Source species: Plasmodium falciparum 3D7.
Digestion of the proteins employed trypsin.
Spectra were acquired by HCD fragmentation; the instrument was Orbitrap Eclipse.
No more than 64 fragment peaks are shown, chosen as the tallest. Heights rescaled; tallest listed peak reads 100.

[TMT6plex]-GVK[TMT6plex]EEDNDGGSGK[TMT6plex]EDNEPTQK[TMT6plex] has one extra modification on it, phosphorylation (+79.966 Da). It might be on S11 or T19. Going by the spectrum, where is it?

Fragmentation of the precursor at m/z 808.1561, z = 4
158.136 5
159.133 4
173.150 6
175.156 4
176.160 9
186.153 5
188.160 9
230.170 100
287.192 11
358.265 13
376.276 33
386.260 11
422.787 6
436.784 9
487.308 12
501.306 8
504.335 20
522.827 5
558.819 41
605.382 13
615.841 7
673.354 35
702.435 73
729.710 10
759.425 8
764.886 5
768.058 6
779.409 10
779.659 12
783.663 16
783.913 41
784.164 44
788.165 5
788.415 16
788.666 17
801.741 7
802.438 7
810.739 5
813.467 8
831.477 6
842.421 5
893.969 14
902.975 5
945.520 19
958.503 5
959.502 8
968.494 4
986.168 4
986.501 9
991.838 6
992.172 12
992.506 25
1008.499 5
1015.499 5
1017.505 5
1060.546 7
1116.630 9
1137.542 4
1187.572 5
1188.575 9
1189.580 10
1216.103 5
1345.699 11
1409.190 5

The evidence from y3 at 605.382, y4 at 702.435 and y6 at 945.520 fits S11 and not T19. The modification is located at S11, i.e. [TMT6plex]-GVK[TMT6plex]EEDNDGGS[Phospho]GK[TMT6plex]EDNEPTQK[TMT6plex].

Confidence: very high
Explained peaks: {"y1": 376.276, "y2": 504.335, "y3": 605.382, "y4": 702.435, "y5": 831.477, "y6": 945.520, "y7": 1060.546, "y8": 1189.580, "y10 2+": 802.438, "b1": 287.192, "b2": 386.260, "b4 2+": 436.784, "b5 2+": 501.306, "b6": 1116.630, "b6 2+": 558.819, "b7 2+": 615.841, "b8": 1345.699, "b8 2+": 673.354, "y2-NH3": 487.308, "y5-H2O": 813.467, "y13-H3PO4 2+": 893.969, "y15-H3PO4 2+": 1008.499, "b11-H3PO4 2+": 764.886, "a2": 358.265, "prec-H3PO4 4+": 783.663, "tag ion": 230.170, "prec-H3PO4 4+ isotope": 783.913, "prec-H3PO4 4+ 2nd isotope": 784.164}